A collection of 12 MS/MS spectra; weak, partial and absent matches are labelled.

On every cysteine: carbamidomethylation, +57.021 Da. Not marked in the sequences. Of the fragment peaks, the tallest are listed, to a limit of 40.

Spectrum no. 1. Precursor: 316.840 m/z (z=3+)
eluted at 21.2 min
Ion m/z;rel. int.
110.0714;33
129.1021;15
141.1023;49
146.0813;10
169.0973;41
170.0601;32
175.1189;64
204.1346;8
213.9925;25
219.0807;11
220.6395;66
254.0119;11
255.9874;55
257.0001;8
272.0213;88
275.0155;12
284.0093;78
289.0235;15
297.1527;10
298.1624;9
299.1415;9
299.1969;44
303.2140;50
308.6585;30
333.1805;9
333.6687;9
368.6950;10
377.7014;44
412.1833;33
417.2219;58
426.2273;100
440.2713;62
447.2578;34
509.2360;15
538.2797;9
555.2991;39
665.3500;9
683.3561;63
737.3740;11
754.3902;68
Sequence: PPAQDHKR (highly likely)
Annotated peaks: y7^2 426.23; y6 754.39; y3^2 220.64; y1 175.12; y5 683.36; y3 440.27; y7-H2O^2 417.22; y2 303.21; int(PA-CO) 141.10; y6^2 377.70; int(PA) 169.10; y4 555.30; int(PAQD) 412.18; imm H 110.07; b5 509.24; y6-NH3 737.37; int(PAQ) 297.15; y6-H2O^2 368.70; y5-NH3^2 333.67; y5-H2O^2 333.18; y5-H2O 665.35

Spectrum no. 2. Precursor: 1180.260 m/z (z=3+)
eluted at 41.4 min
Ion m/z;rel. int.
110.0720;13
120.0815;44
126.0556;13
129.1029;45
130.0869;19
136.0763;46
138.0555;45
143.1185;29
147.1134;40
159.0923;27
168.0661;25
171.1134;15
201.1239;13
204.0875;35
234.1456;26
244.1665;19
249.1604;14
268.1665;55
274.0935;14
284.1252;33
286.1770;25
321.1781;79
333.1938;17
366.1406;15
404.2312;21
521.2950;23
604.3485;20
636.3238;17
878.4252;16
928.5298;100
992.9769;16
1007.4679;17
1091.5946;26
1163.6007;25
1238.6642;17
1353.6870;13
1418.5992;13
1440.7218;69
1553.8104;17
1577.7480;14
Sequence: FPPSSEELQANKATLVCLISDFYPGAVTVAWK (highly likely)
Annotated peaks: y9 928.53; y13 1440.72; int(ATL-H2O) 268.17; imm Y 136.08; y1-H2O 129.10; imm F 120.08; y1 147.11; int(AV-CO) 143.12; imm W 159.09; y10 1091.59; int(ATL) 286.18; y3 404.23; y5 604.35; y1-NH3 130.09; y14 1553.81; y2 333.19; y11 1238.66; int(AV) 171.11; int(IS) 201.12; y12 1353.69

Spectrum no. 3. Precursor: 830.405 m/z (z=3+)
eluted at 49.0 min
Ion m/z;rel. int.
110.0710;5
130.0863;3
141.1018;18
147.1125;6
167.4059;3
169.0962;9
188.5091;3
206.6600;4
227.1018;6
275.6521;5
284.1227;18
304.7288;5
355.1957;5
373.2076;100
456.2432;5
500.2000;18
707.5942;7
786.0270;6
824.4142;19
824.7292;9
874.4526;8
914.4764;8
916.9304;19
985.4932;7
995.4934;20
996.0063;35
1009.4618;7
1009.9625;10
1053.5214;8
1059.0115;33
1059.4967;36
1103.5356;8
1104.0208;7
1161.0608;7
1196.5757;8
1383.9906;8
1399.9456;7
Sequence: PADTDGWVHLQFHAGQAWVPEK (highly likely)
Annotated peaks: y3 373.21; b19^2 1059.01; y17^2 995.49; y14^2 824.41; b5 500.20; a2 141.10; b3 284.12; b18^2 M+1 1009.96; b2 169.10; prec-NH3^3 824.73; y8 914.48; y21^2 1196.58; y19^2 1103.54; y20^2 1161.06; y9 985.49; b18^2 1009.46; int(PE) 227.10; y1 147.11; y3-H2O 355.20; imm H 110.07; y1-NH3 130.09

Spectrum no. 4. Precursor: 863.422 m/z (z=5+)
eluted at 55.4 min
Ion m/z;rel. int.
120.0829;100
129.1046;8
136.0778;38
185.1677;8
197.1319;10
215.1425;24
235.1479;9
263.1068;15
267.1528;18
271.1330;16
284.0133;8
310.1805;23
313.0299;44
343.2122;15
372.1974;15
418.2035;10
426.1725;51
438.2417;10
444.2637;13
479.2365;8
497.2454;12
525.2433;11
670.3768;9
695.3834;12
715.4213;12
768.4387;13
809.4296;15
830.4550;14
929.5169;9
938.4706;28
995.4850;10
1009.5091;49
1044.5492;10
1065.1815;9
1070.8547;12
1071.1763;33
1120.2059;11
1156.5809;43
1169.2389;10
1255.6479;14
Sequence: IGVVGGSDYCKIAEQLGDGDEVIEKFDYVFAENGTVQYK (about even)
Annotated peaks: imm F 120.08; int(FDY) 426.17; y9 1009.51; y10 1156.58; imm Y 136.08; y8 938.47; y2 310.18; int(FD) 263.11; y7 809.43; y11 1255.65; y6 695.38; int(FDYV) 525.24; y3 438.24; y1-H2O 129.10

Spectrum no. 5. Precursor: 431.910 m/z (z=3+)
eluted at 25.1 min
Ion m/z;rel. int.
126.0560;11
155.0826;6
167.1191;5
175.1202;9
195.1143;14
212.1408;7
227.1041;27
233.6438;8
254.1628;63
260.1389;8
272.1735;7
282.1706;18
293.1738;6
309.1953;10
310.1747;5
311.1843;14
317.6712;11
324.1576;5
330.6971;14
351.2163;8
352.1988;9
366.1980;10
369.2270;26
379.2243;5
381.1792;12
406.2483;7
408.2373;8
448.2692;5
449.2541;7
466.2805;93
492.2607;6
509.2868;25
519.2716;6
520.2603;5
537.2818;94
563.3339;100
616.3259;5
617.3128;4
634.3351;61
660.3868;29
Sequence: RPGPEPPPPPPR (almost certain)
Annotated peaks: y5 563.33; b5 537.28; y4 466.28; b2 254.16; b6 634.34; y6 660.39; int(PE) 227.10; y3 369.23; a5 509.29; y5^2 282.17; int(PP) 195.11; b3 311.18; y6^2 330.70; int(PGPE) 381.18; b6^2 317.67; b7^2 366.20; y1 175.12; y3-NH3 352.20; b4 408.24; y4^2 233.64; b5-H2O^2 260.14; y3-H2O 351.22; y2 272.17; y4-NH3 449.25; b3-H2O 293.17; b5-H2O 519.27; int(PG) 155.08; y4-H2O 448.27; y7^2 379.22; int(PEP) 324.16; int(PP-CO) 167.12; b6-H2O 616.33; b5-NH3 520.26; b6-NH3 617.31

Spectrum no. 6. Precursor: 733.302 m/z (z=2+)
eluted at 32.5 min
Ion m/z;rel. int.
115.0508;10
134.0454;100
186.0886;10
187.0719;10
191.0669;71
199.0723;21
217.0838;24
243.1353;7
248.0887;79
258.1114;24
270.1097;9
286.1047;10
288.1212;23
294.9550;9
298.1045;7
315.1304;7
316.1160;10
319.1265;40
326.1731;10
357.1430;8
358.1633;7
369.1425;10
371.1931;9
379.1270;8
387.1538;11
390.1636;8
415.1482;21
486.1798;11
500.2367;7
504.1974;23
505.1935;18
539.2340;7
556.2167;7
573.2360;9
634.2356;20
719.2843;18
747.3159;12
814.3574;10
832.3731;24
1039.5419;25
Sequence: ESSEASQLEDAAGGD (almost certain)
Annotated peaks: y1 134.05; y3 248.09; y2 191.07; y4 319.13; b2 217.08; b8 832.37; int(DAA) 258.11; int(SEA) 288.12; b5 504.20; b4-H2O 415.15; b2-H2O 199.07; y7 634.24; y6 505.19; b7 719.28; y8 747.32; int(EDAA) 387.15; b5-H2O 486.18; int(EDA) 316.12; b3-H2O 286.10; int(AGG) 186.09; b8-H2O 814.36; int(DA) 187.07; int(GG) 115.05; int(SEA-H2O) 270.11; int(QLE) 371.19; y5 390.16; int(LED) 358.16; int(DAAG) 315.13; int(EDA-H2O) 298.10; int(LE) 243.14

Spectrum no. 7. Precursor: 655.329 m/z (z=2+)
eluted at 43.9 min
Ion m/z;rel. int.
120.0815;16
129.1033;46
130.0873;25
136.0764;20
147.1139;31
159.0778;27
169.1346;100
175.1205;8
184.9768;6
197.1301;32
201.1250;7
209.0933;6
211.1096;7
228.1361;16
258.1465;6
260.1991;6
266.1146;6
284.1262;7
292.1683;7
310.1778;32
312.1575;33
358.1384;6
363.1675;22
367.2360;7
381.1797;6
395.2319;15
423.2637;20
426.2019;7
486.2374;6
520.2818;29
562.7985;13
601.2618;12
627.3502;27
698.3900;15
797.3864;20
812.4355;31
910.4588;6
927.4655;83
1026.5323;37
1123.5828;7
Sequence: DAPVDNAGFLYK (almost certain)
Annotated peaks: int(PV-CO) 169.13; y8 927.47; y1-H2O 129.10; y9 1026.53; int(PVD) 312.16; y2 310.18; int(PV) 197.13; y7 812.44; y1 147.11; y5 627.35; a2 159.08; y1-NH3 130.09; imm Y 136.08; y3 423.26; imm F 120.08; y6 698.39; y10 1123.58; y2-H2O 292.17; b3 284.13; int(PVDN) 426.20; int(DNAG) 358.14; b3-H2O 266.11

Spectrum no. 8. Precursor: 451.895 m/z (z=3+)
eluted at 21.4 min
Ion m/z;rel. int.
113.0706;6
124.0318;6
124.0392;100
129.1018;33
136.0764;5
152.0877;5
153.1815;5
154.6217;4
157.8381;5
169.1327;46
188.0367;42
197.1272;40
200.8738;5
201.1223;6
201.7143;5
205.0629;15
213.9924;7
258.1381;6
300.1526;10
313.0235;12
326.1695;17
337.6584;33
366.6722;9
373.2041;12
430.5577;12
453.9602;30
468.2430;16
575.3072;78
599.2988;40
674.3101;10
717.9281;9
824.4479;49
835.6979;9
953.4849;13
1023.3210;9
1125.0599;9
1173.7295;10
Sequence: GM[+15.9949]PVEPKPEPEK (highly likely)
Annotated peaks: y10^2 575.31; y7 824.45; y5 599.30; y1-H2O 129.10; int(PVE) 326.17; y8-H2O^2 468.24; b2 205.06; y8 953.48; prec-CH4SO^3 430.56; y3 373.20; y5^2 300.15

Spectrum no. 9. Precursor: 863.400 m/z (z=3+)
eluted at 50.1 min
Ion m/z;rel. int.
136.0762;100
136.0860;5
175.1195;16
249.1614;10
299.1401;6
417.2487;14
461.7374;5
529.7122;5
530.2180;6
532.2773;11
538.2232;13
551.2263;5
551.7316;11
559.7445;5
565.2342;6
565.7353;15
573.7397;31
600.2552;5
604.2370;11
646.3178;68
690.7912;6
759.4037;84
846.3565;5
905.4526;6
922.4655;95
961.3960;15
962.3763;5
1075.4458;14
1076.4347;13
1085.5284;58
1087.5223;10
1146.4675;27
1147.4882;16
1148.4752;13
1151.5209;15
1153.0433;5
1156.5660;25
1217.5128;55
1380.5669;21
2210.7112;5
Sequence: [+43.0058]-SRSSEYHLEDNAAYYLNDLER (highly likely)
Annotated peaks: imm Y 136.08; y7 922.47; y6 759.40; y5 646.32; y8 1085.53; y9 1156.57; y1 175.12; y19^2 1151.52; y3 417.25; y4 532.28; y7^2 461.74

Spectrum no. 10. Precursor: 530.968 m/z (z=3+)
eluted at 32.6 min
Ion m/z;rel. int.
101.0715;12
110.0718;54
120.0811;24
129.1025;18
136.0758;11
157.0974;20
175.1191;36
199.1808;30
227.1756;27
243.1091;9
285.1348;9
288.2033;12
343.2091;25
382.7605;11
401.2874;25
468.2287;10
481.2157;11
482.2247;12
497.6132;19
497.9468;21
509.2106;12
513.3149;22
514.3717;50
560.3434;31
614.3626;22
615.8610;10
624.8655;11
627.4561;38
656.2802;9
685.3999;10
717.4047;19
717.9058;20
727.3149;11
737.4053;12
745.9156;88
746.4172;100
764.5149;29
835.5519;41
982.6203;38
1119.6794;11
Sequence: VGGQEHFAHLLILR picked at isotope +1 (highly likely)
Annotated peaks: y13^2 M+1 746.42; y13^2 745.92; imm H 110.07; y4 514.37; y7 835.55; y5 627.46; y8 982.62; y1 175.12; y9^2 560.34; int(LL-CO) 199.18; y6 764.51; int(LL) 227.18; y3 401.29; imm F 120.08; y13^3 M+1 497.95; y12^2 M+1 717.91; b2 157.10; y12^2 717.40; y13^3 497.61; a2 129.10; y13-NH3^2 737.41; y2 288.20; imm Q 101.07; b9^2 482.22; y9 1119.68; y10^2 624.87; y6^2 382.76; y10-H2O^2 615.86; int(GGQ) 243.11; int(HF) 285.13

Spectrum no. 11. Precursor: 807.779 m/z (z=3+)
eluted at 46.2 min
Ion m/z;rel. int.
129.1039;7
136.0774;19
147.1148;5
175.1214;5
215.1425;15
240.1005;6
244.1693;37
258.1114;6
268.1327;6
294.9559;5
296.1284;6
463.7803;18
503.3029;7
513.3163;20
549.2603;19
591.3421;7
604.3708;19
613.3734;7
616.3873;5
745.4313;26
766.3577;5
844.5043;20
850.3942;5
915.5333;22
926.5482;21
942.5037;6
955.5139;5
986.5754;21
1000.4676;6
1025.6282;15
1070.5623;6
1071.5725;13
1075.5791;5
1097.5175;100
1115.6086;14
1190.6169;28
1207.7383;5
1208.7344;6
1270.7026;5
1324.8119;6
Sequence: RHRTQKEIKQEAAVELSQLR picked at isotope +1 (more likely than not); RHRTQKEIKQ[+0.9840]EAAVELSQLR (less likely); RHRTQ[+0.9840]KEIKQEAAVELSQLR (less likely)
Annotated peaks (top candidate): y6 745.43; y8 915.53; y9 986.58; y16-H2O^2 926.55; y7 844.50; y10 1115.61; y4 503.30; y1 175.12; y5 616.39

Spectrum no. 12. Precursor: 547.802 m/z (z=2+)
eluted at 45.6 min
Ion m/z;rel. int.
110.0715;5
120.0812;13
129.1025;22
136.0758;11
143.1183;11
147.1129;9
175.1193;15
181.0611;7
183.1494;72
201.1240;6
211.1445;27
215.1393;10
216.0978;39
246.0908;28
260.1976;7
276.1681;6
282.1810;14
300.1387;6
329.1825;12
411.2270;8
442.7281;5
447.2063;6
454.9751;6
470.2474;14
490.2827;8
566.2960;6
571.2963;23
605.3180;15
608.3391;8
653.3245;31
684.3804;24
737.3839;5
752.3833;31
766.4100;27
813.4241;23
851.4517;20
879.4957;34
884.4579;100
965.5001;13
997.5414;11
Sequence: PIAELTGHTR (almost certain)
Annotated peaks: y8 884.46; a2 183.15; b2 211.14; y6 684.38; y5 571.30; y7 813.42; y1 175.12; b3 282.18; y4 470.25; y9 997.54; int(LT) 215.14; b4 411.23; y2 276.17; y8^2 442.73; imm H 110.07

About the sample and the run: Origin (species): Homo sapiens. Spectra were acquired by HCD fragmentation.